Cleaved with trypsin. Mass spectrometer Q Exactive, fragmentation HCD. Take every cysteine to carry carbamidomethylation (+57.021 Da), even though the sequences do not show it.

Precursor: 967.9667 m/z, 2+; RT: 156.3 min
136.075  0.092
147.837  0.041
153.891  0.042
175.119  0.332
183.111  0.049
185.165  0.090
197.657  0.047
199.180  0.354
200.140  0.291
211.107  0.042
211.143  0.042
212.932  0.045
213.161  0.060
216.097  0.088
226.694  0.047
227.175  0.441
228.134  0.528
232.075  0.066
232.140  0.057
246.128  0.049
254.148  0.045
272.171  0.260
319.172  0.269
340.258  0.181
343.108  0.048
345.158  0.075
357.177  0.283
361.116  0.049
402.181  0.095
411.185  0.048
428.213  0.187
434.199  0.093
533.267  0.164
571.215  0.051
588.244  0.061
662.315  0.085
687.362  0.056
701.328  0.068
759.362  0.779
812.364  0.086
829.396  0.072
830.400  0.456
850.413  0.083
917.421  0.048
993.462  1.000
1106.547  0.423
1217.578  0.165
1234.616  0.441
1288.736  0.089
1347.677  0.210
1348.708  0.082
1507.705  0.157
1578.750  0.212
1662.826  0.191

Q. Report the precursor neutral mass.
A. 1933.919 Da, which is the difference m/z − 1.00728 multiplied by 2.

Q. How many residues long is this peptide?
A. The peptide has 17 residues.

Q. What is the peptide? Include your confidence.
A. NLEACLQIYAPEVDSGR [secure]

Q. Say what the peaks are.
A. imm. Y at 136.075 | y1 at 175.119 | a2 at 200.140 | b2-NH3 at 211.107 | b2 at 228.134 | internal AC at 232.075 | y2 at 232.140 | y3 at 319.172 | internal EAC-H2O at 343.108 | internal ACL at 345.158 | b3 at 357.177 | internal EAC at 361.116 | internal CLQ at 402.181 | b4-NH3 at 411.185 | b4 at 428.213 | y4 at 434.199 | y5 at 533.267 | b5-NH3 at 571.215 | b5 at 588.244 | y6 at 662.315 | b6 at 701.328 | y7 at 759.362 | b7-NH3 at 812.364 | y8 at 830.400 | y9 at 993.462 | y10 at 1106.547 | y11-NH3 at 1217.578 | y11 at 1234.616 | y12 at 1347.677 | y14 at 1578.750

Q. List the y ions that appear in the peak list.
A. y1, y2, y3, y4, y5, y6, y7, y8, y9, y10, y11, y12 and y14.

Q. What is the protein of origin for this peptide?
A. Gamma-interferon-inducible lysosomal thiol reductase (IFI30, H0YQ45), residues 154 to 170.

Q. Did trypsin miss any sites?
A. Zero missed sites.

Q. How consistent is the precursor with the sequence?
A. The mass error is -0.8 ppm, as the calculated m/z is 967.9675.